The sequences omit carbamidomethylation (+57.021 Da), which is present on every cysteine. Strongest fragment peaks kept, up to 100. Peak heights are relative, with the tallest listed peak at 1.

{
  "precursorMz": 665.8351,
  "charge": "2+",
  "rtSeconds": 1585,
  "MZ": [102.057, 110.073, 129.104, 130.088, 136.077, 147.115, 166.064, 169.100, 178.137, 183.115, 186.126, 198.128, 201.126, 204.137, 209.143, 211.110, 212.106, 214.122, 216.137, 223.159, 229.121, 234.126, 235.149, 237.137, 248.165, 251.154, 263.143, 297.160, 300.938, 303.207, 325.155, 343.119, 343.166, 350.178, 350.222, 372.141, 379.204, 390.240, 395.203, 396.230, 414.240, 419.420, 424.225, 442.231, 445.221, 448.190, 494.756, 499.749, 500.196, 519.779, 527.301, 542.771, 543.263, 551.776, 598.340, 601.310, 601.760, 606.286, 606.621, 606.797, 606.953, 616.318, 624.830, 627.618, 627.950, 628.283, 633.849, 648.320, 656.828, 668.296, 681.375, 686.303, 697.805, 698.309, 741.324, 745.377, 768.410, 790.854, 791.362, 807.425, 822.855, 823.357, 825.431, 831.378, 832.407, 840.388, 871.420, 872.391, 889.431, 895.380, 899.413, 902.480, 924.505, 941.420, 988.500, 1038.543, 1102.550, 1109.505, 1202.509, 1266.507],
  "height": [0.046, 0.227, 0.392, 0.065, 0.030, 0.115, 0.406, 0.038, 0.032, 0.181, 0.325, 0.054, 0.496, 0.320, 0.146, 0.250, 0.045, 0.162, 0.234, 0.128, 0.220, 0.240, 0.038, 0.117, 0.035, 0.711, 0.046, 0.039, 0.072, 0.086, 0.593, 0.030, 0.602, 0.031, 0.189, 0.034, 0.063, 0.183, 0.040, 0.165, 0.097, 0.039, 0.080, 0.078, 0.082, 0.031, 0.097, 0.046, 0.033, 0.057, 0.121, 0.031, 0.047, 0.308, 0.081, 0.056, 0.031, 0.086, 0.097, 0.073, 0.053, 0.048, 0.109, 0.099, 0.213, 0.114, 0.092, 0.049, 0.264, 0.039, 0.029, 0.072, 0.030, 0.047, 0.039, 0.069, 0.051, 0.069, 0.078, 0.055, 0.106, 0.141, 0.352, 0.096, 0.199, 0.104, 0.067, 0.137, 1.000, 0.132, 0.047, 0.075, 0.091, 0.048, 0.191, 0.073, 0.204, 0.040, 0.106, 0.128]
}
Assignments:
147.115	y1
204.137	y2
303.207	y3
390.240	y4
527.301	y5
598.340	y6
745.377	y7
832.407	y8
889.431	y9
445.221	y9²⁺
988.500	y10
494.756	y10²⁺
1102.550	y11
551.776	y11²⁺
601.310	y12²⁺
229.121	b2
343.166	b3
442.231	b4
941.420	b9
129.104	y1-H2O
130.088	y1-NH3
186.126	y2-H2O
681.375	y7-CH4SO
768.410	y8-CH4SO
825.431	y9-CH4SO
871.420	y9-H2O
924.505	y10-CH4SO
1038.543	y11-CH4SO
519.779	y11-CH4SO²⁺
542.771	y11-H2O²⁺
543.263	y11-NH3²⁺
211.110	b2-H2O
325.155	b3-H2O
424.225	b4-H2O
102.057	a1
201.126	a2
414.240	a4
656.828	prec-H2O²⁺
214.122	int. VN
110.073	imm H
Possible identities:
1. EVNVGSM(ox)AHSVGK 0.99
Bonds covered: 12 of 12
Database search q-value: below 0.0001
Stretches of unproven order: none

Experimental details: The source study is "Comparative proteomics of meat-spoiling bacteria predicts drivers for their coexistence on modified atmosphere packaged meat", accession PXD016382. Sample details: material: bacterial cells; medium: meat simulation medium; time: exponential growth phase. Proteolysis: trypsin. Instrument = Q Exactive HF-X; fragmentation = HCD.